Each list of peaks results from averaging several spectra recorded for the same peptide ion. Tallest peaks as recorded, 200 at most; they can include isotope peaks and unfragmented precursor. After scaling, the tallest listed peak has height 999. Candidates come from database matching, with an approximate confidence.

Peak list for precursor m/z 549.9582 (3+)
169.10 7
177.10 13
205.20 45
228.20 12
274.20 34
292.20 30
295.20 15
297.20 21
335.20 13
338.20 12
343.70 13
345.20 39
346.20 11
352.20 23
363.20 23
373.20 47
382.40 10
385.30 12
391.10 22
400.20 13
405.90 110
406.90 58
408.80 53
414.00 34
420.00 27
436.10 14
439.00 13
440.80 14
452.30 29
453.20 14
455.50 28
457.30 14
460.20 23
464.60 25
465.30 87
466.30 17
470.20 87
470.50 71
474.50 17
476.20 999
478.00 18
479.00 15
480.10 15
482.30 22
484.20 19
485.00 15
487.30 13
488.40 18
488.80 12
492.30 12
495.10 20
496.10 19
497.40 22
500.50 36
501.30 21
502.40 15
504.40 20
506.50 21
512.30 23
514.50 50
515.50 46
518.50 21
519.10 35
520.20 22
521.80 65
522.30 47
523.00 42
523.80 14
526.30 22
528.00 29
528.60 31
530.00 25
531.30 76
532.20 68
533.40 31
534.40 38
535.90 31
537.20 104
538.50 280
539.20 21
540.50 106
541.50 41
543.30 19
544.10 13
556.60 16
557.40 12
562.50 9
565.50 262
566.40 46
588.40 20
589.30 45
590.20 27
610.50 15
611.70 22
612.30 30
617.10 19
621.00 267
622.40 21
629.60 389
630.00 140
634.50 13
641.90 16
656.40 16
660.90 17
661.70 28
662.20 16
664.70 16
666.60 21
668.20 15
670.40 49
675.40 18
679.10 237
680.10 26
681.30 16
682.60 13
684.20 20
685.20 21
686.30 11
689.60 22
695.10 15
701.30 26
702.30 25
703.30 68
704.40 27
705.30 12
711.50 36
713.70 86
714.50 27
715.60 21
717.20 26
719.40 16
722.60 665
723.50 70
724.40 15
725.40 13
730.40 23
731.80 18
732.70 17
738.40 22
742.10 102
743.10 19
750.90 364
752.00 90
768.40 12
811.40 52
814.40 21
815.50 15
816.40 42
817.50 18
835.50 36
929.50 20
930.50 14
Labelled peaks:
* 452.30 = y3 +NYR
* 703.30 = y5 +NH
* 816.40 = y6 +L
* 929.50 = y7 +I
* 465.30 = y7++
* 565.50 = y9++ +SL
* 629.60 = y10++ +Q
* 679.10 = y11++ +V
* 722.60 = y12++ +S
* 750.90 = y13++ +G
* 205.20 = b2 +FG
* 292.20 = b3 +S
* 391.10 = b4 +V
* 476.20 = y12-H2O+++
* 742.10 = y13-H2O++
* 713.70 = y12-H2O++ or y12-NH3++
* 704.40 = y5 iso1
* 817.50 = y6 iso1
* 930.50 = y7 iso1
Leading candidate: FGSVQSLILNHNYR (prob. 99%)
PTMs: none
Molecular formula: C74H114N22O21
Theoretical neutral mass: 1646.8529 Da
Bonds covered: 9 of 13
Order taken from the database: S6-L7, N10-H11, N12-R14

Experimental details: The biological source of the sample is Schizosaccharomyces pombe. Tandem mass spectra were obtained by CID. Expect fragment mass errors of up to 0.5 m/z.